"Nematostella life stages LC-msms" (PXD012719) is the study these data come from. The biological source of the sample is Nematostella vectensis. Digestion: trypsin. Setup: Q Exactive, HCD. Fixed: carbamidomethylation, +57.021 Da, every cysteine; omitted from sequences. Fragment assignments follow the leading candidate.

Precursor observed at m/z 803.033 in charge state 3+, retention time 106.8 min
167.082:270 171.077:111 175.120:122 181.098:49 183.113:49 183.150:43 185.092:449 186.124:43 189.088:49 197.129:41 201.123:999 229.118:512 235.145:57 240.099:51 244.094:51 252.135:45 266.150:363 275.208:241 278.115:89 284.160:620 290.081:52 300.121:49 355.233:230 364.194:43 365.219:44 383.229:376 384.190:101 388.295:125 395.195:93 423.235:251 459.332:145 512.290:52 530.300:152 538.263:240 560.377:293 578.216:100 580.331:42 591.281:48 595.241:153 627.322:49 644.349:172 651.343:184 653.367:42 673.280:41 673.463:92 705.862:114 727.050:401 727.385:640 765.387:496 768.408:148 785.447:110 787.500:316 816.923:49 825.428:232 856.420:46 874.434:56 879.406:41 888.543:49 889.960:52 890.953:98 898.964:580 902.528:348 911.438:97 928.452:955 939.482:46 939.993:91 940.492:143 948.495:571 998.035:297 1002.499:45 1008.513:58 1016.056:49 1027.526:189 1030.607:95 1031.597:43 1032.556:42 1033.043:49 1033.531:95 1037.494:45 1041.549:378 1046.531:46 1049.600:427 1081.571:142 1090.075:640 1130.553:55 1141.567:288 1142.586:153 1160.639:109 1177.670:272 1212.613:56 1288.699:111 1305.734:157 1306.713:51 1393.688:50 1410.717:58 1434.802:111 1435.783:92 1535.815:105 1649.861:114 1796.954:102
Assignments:
175.120  y1
423.235  y3
538.263  y4
651.343  y5
765.387  y6
928.452  y7
1027.526  y8
1141.567  y9
1212.613  y10
1410.717  y12
705.862  y12^2
189.088  b2
595.241  b5
911.438  y7-17
1393.688  y12-17
171.077  b2-18
300.121  b3-18
578.216  b5-17
384.190  int. PTAN
ID: STENYLCEPTANVYNIDFTR, probability 0.99
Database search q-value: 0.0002; From protein: GMP phosphodiesterase delta subunit domain-containing protein (NEMVEDRAFT_v1g179537, A7RLW3); Protein's organism: Nematostella vectensis; Stretches of unproven order: S1-T2, E3-Y5, L6-E8, P9-T10, F18-T19
Another precursor seems to contribute: VEPSVVFNTEQQFDNLTALKK (3+), giving b2 229.118, y2 275.208, y3 388.295, y4 459.332, y5 560.377, y6 673.463, y8 902.528, y9 1049.600, y10 1177.670, y13 1535.815, y14 1649.861